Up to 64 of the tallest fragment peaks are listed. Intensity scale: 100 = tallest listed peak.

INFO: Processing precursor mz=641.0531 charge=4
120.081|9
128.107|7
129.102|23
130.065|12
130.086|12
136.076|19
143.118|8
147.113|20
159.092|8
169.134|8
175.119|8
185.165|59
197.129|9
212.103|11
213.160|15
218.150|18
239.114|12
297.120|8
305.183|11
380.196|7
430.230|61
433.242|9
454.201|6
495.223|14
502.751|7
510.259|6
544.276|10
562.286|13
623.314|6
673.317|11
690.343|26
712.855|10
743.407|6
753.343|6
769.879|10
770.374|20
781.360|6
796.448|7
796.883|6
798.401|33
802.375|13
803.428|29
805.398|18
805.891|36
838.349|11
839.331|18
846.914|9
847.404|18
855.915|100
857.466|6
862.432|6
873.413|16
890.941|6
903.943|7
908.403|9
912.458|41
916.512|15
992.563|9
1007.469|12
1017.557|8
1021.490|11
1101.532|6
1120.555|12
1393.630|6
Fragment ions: y1-H2O = 129.102 | y1-NH3 = 130.086 | Y immonium = 136.076 | y1 = 147.113 | y2 = 218.150 | b2 = 239.114 | y4 = 510.259 | y12 2+ = 712.855 | y6 = 753.343 | y13 2+ = 770.374 | y14-H2O 2+ = 796.883 | y14 2+ = 805.891 | b8 = 838.349 | y15 2+ = 862.432 | y16 2+ = 890.941
ID: THQGENNGLAN(+0.98)SIRDSLNEYEAK
Est. probability: 0.80
Other candidates: THQGENN(+0.98)GLANSIRDSLNEYEAK (0.05)
The peaks do not settle the modification site.
Source protein: Laminin subunit alpha-3 (LAMA3, Q16787)
Species: Homo sapiens

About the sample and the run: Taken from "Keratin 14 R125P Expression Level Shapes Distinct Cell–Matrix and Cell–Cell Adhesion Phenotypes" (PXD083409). The sample derives from Homo sapiens. Experimental condition: material: integrin adhesion complexes from keratinocytes; time: 72 h culture; extract: DTBP-crosslinked integrin adhesion complex isolation, in-gel trypsin digestion. The protein sample was treated with trypsin for digestion. Source instrument: Q Exactive HF.